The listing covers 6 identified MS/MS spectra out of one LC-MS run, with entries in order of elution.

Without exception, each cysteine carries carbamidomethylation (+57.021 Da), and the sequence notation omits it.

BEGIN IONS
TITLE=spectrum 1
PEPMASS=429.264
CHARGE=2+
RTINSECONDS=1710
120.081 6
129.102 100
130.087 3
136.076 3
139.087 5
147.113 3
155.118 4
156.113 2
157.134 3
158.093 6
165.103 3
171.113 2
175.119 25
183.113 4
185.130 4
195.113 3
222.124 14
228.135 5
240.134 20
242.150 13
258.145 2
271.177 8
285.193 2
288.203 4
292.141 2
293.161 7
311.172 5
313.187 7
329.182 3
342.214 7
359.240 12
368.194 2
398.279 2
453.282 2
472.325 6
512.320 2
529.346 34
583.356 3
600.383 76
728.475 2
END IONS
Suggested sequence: EKAGLALR [firm, 99%]
Peak identities: 157.13 internal-LA-28, 158.09 y1-17, 171.11 internal-GL, 175.12 y1, 185.13 internal-LA, 240.13 b2-18, 242.15 internal-AGL, 258.15 b2, 271.18 y2-17, 288.20 y2, 311.17 b3-18, 313.19 internal-AGLA, 329.18 b3, 359.24 y3, 368.19 b4-18, 472.33 y4, 512.32 y5-17, 529.35 y5, 583.36 y6-17, 600.38 y6, 728.48 y7

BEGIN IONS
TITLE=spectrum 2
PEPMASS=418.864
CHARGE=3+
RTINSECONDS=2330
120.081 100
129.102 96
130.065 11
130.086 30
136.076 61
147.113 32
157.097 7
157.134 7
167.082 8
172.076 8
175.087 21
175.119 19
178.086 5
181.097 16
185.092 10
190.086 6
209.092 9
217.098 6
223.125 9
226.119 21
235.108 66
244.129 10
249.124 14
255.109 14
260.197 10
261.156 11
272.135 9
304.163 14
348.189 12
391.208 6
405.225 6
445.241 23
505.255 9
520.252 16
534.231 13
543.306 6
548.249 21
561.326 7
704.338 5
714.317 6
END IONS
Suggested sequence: DFDRFEPSNK [firm, 99%]
Peak identities: 120.08 imm F, 129.10 y1-18, 130.09 y1-17, 147.11 y1, 157.10 internal-PS-28, 167.08 internal-PS-18, 185.09 internal-PS, 223.13 y4^2+, 235.11 a2, 244.13 y2-17, 261.16 y2, 272.14 internal-DR, 348.19 y3, 445.24 y4, 534.23 b4, 548.25 internal-DRFE

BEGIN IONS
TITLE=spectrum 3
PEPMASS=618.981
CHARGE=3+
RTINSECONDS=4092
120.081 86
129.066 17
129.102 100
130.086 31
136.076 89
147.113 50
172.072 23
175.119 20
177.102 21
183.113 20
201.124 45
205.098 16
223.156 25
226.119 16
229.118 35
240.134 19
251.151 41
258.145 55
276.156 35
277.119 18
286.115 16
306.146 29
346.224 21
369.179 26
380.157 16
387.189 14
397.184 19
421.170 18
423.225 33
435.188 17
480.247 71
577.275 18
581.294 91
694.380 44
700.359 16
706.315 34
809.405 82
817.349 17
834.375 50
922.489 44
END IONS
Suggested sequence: NGNKYEQVLDITGFEK [firm, 99%]
Peak identities: 120.08 imm F, 129.10 y1-18, 130.09 y1-17, 136.08 imm Y, 147.11 y1, 172.07 b2, 177.10 internal-GF-28, 201.12 internal-LD-28, 205.10 internal-GF, 229.12 internal-LD, 258.15 y2-18, 276.16 y2, 277.12 internal-FE, 286.12 b3, 306.15 internal-TGF, 387.19 internal-DITG, 397.18 b4-17, 421.17 internal-YEQ, 423.23 y3, 435.19 internal-TGFE, 480.25 y4, 577.28 b5, 581.29 y5, 694.38 y6, 706.32 b6, 809.41 y7, 817.35 b7-17, 834.38 b7, 922.49 y8

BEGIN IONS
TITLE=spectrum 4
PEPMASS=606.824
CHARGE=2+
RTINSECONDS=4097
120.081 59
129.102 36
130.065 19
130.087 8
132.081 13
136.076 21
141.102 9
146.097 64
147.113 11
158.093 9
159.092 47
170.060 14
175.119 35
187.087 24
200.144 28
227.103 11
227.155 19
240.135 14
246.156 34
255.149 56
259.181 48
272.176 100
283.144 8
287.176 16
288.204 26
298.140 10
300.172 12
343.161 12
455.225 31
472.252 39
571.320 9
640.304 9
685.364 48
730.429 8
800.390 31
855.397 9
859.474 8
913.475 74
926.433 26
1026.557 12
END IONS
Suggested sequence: WILDNVPEAR [firm, 99%]
Peak identities: 158.09 y1-17, 159.09 imm W, 175.12 y1, 227.10 internal-PE, 246.16 y2, 272.18 a2, 298.14 internal-PEA, 300.17 b2, 343.16 internal-LDN, 455.23 y4-17, 472.25 y4, 571.32 y5, 685.36 y6, 800.39 y7, 913.48 y8, 1026.56 y9

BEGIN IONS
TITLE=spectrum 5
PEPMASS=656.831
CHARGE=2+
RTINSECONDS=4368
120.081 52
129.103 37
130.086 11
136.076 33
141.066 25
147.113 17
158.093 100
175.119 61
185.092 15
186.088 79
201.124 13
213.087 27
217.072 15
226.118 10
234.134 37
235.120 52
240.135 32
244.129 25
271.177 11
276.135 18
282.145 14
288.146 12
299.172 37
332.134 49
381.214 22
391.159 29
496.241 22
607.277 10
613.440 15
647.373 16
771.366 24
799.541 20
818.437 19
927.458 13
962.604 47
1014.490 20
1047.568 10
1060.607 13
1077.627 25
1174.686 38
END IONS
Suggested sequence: NAISGVFQDFSK [firm, 99%]
Peak identities: 120.08 imm F, 129.10 y1-18, 130.09 y1-17, 147.11 y1, 158.09 a2, 186.09 b2, 226.12 internal-SGV-18, 244.13 internal-SGV, 271.18 a3, 282.15 b3-17, 299.17 b3, 381.21 y3, 391.16 internal-FQD, 496.24 y4, 607.28 y5-17, 771.37 y6, 927.46 y8, 1014.49 y9

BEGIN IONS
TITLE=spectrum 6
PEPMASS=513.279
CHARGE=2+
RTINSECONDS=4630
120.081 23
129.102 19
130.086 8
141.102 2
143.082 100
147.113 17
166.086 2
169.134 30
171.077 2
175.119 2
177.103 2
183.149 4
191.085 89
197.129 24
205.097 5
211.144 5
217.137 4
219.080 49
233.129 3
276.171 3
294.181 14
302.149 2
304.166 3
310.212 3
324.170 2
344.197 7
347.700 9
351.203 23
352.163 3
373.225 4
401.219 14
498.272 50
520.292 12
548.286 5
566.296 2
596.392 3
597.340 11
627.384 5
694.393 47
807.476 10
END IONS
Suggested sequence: SMLPVFGFK [firm, 99%]
Peak identities: 120.08 imm F, 129.10 y1-18, 130.09 y1-17, 147.11 y1, 169.13 internal-PV-28, 177.10 internal-FG-28, 183.15 internal-LP-28, 191.09 a2, 197.13 internal-PV, 205.10 internal-FG, 211.14 internal-LP, 219.08 b2, 276.17 y2-18, 294.18 y2, 304.17 a3, 310.21 internal-LPV, 344.20 internal-PVF, 347.70 y6^2+, 351.20 y3, 352.16 internal-FGF, 401.22 internal-PVFG, 498.27 y4, 548.29 internal-PVFGF, 597.34 y5, 694.39 y6, 807.48 y7

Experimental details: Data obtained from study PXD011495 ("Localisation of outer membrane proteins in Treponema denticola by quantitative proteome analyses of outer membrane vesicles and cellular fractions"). Material from Treponema denticola ATCC 35405 was analysed. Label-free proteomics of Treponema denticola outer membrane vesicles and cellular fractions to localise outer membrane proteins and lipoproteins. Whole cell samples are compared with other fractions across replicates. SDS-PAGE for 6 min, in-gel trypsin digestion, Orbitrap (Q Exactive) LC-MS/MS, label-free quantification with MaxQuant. Sample details: strain: ATCC 35405. Protease for the digest: trypsin. These are HCD spectra acquired on Q Exactive.